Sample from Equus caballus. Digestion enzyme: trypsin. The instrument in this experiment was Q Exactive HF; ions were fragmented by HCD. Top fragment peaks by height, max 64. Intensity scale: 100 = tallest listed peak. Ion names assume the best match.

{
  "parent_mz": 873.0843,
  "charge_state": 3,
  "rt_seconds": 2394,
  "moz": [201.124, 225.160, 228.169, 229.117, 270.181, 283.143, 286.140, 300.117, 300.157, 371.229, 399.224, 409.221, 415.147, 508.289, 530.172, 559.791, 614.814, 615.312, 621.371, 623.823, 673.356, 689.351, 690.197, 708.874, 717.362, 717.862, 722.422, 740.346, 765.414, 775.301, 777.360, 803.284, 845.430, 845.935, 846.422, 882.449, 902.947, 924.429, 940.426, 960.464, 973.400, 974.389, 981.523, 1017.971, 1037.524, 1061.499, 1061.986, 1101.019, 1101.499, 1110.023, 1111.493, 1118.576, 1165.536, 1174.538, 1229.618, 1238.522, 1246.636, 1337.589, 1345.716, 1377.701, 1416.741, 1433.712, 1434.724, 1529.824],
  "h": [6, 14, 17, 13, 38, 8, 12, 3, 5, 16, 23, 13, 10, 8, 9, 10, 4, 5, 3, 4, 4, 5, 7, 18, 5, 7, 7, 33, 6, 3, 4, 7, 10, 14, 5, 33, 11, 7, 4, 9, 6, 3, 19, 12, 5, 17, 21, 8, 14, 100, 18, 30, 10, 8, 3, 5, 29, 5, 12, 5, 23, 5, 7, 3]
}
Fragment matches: 201.124 is int(VE-28); 229.117 is int(VE); 270.181 is b3; 286.140 is int(GVE); 300.117 is int(PSD); 371.229 is a4; 399.224 is b4; 409.221 is y3; 415.147 is int(PSDD); 508.289 is y4; 530.172 is int(PSDDD); 559.791 is y9(2+); 614.814 is y10-18(2+); 615.312 is y10-17(2+); 621.371 is y5; 623.823 is y10(2+); 673.356 is y11(2+); 708.874 is y12(2+); 722.422 is y6; 765.414 is y13(2+); 845.430 is y14(2+); 845.935 is y14(2+) 13C; 882.449 is y7; 902.947 is y15(2+); 960.464 is y16(2+); 981.523 is y8; 1017.971 is y17(2+); 1061.499 is y18(2+); 1101.019 is y19-18(2+); 1101.499 is y19-17(2+); 1110.023 is y19(2+); 1118.576 is y9; 1165.536 is y20-18(2+); 1174.538 is y20(2+); 1229.618 is y10-17; 1246.636 is y10; 1345.716 is y11; 1416.741 is y12; 1529.824 is y13
Assignment: LGVEPSDDDC[+57.0215]IAVQHVC[+57.0215]TIVSFR
Confidence: very high, 99%
Modified residues: carbamidomethylation on C10 and carbamidomethylation on C17; Error: -0.1 ppm; Matched intensity: 73%; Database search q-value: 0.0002; From protein: hexokinase (HK1, A0A5F5PLX4)